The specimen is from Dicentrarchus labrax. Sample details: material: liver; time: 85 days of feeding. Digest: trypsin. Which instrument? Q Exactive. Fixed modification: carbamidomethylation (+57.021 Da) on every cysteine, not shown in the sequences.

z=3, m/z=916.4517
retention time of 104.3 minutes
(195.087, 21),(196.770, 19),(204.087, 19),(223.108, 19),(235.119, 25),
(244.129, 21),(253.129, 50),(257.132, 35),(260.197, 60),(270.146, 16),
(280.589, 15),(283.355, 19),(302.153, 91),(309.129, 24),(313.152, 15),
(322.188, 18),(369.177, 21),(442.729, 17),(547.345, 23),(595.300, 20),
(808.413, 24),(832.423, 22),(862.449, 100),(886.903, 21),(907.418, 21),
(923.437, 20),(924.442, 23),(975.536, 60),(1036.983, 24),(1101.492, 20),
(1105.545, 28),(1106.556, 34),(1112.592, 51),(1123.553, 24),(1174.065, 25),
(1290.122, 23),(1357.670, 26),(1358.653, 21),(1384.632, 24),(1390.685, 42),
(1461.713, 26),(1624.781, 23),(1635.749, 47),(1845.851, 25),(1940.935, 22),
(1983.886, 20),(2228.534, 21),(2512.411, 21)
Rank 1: VAMVGHNVDLSYAYDHLGEETSVLK
Conf.: 0.99
Molecular formula: C121H187N31O40S | Share of listed intensity explained: 59% | Observed mass: 2746.333 Da | Order not fixed by the main ion series: V1-M3, G5-H6, N7-V8, L10-S11, Y14-D15, G18-E20, T21-V23, L24-K25
Annotated peaks: 862.449 y8, 302.153 b3, 260.197 y2, 975.536 y9, 1112.592 y10, 1635.749 b15, 1390.685 y12, 1106.556 b11-H2O iso1, 1105.545 b11-H2O, 1357.670 b13, 1461.713 y13, 1174.065 y21²⁺, 309.129 internal GHN, 1123.553 b11, 808.413 b8, 924.442 b9 iso1, 547.345 y5, 1624.781 y14, 886.903 b16²⁺, 195.087 internal GH, 595.300 b6, 923.437 b9